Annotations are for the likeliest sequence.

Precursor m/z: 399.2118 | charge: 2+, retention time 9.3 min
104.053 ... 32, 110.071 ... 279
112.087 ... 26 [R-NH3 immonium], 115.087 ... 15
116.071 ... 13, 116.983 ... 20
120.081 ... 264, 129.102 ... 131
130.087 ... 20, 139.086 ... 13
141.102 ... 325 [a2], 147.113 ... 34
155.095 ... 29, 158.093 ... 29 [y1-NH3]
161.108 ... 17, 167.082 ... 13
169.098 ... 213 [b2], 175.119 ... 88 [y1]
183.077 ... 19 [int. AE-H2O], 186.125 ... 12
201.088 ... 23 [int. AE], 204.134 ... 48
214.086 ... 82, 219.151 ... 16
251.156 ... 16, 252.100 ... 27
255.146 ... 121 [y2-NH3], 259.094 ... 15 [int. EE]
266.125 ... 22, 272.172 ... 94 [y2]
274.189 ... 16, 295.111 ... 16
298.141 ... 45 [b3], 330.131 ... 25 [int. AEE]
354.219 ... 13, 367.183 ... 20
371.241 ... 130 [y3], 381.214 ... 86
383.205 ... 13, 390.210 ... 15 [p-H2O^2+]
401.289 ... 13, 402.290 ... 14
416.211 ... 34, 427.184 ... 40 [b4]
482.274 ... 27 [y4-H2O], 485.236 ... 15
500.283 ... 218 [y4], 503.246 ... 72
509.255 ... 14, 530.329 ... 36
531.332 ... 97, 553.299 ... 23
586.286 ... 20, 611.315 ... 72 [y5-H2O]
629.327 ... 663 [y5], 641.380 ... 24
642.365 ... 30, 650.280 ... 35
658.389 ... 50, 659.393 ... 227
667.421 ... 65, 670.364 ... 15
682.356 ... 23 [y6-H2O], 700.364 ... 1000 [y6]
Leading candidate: PAEEVPR
Match confidence: 99%
Modifications: none | Error: +1.4 ppm | Share of listed intensity explained: 61% | Backbone bonds with an ion: 6 of 6 | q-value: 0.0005 | From protein: F420-non-reducing hydrogenase subunit alpha (vhuA, Q6LWL5) | Location: 49-55 | Taxon: Methanococcus maripaludis | Stretches of unproven order: none

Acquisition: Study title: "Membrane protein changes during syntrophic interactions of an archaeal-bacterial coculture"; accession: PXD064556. Organisms in this study: Nitratidesulfovibrio vulgaris str. Hildenborough and Methanococcus maripaludis S2. Experimental condition: treatment: monoculture; material: whole cells; medium: CCMA medium, anaerobic, 37 °C; time: stationary phase. The peptides come from proteins digested with trypsin. Spectra were recorded on Orbitrap Exploris 480 using HCD fragmentation.